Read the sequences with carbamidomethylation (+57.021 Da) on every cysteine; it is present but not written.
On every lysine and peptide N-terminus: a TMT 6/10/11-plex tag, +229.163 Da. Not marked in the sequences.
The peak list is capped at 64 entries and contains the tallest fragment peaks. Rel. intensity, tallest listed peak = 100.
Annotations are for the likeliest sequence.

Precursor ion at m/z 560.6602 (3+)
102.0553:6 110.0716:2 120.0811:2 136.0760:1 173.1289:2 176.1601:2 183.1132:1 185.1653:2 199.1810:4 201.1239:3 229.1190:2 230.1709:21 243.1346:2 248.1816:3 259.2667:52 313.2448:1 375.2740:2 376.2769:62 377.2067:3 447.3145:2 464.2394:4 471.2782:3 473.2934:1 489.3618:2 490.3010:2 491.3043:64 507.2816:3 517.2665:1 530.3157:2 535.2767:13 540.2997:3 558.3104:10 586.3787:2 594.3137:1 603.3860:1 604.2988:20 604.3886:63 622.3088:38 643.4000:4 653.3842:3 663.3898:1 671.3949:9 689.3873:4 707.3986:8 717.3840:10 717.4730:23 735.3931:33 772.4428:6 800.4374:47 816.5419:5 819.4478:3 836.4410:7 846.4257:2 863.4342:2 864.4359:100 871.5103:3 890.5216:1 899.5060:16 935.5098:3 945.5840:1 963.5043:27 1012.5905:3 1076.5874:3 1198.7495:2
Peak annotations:
ion	m/z
y1	376.28
y2	491.30
y3	604.39
y4	717.47
y5	816.54
y6	945.58
y6^2+	473.29
b1	377.21
b2	464.24
b3	535.28
b4	622.31
b5	735.39
b6	864.44
b7	963.50
b8	1076.59
y3-H2O	586.38
b3-CH4SO	471.28
b3-H2O	517.27
b4-CH4SO	558.31
b4-H2O	604.30
b5-CH4SO	671.39
b5-H2O	717.38
b6-CH4SO	800.44
b6-H2O	846.43
b7-CH4SO	899.51
b8-CH4SO	1012.59
a3	507.28
a4	594.31
a5	707.40
a6	836.44
a7	935.51
int SI-CO	173.13
int SI-H2O	183.11
int SI	201.12
int EV	229.12
int IE	243.13
imm E	102.06
intact tag	230.17
Best hit: M(+15.99)SASIEVLLDK
ID confidence: high, 99%
Next best: none found
Modifications: oxidation on M1
Elemental formula: C68[13C]8H132N14[15N]2O23S
Calculated mass: 1678.9581 Da
Error: +0.4 ppm
Matched intensity: 85%
Protein: Sporulation-specific protease YabG (yabG, P37548)
Location: 145-155
Taxon: Bacillus subtilis

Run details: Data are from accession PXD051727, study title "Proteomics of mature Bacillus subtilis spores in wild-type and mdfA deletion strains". Sample: Bacillus subtilis PY79. Peptides were produced with trypsin as the protease. Mass spectrometer used: Orbitrap Fusion.